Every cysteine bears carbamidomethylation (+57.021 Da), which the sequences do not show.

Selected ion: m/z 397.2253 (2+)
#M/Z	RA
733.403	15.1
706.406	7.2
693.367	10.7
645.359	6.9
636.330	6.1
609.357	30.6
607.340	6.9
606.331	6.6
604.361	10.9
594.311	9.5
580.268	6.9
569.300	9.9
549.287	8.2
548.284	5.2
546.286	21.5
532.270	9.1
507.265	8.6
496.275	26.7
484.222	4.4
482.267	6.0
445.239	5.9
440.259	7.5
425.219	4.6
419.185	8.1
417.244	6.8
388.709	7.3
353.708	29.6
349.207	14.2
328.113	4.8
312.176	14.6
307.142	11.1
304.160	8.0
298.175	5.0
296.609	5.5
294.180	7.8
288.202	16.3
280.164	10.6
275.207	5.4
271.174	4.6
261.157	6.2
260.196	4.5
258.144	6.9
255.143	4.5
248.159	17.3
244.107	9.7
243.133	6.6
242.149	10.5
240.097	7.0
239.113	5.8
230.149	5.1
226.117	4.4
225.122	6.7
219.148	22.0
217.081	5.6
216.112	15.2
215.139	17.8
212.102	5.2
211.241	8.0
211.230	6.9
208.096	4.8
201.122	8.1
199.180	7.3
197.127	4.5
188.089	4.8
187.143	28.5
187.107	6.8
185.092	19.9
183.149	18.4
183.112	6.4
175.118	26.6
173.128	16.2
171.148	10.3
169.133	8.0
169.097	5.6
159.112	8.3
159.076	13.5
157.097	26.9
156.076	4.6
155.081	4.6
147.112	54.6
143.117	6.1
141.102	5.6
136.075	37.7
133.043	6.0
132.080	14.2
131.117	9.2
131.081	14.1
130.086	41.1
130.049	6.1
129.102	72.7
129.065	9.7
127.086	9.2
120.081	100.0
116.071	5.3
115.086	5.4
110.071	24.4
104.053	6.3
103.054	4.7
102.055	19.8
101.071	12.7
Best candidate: SPLFTTK (confidence 99%)
Elemental formula: C37H60N8O11; Calculated monoisotopic mass: 792.4382 Da; Precursor error: -2.7 ppm; Protein: Complement C1q subcomponent subunit B-like isoform X1 (LOC116299674, A0A6P8IDG2)
Assignments: {"120.081": "imm F", "129.102": "y(1)-H2O", "130.086": "y(1)-NH3", "147.112": "y(1)", "157.097": "a(2)", "185.092": "b(2)", "230.149": "y(2)-H2O", "248.159": "y(2)", "280.164": "b(3)-H2O", "298.175": "b(3)", "349.207": "y(3)", "353.708": "y(6) 2+", "388.709": "precursor-NH3 2+", "445.239": "b(4)", "496.275": "y(4)", "546.286": "b(5)", "609.357": "y(5)", "706.406": "y(6)"}

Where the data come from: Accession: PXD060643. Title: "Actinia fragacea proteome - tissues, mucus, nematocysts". Species: Actinia fragacea. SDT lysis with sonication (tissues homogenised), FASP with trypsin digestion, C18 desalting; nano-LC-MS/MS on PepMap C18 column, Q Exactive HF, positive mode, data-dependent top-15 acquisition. Experimental condition: extract: SDT buffer protein extract, trypsin digest. Proteins were cut into peptides with trypsin. Note that the data were acquired on Q Exactive HF with HCD fragmentation.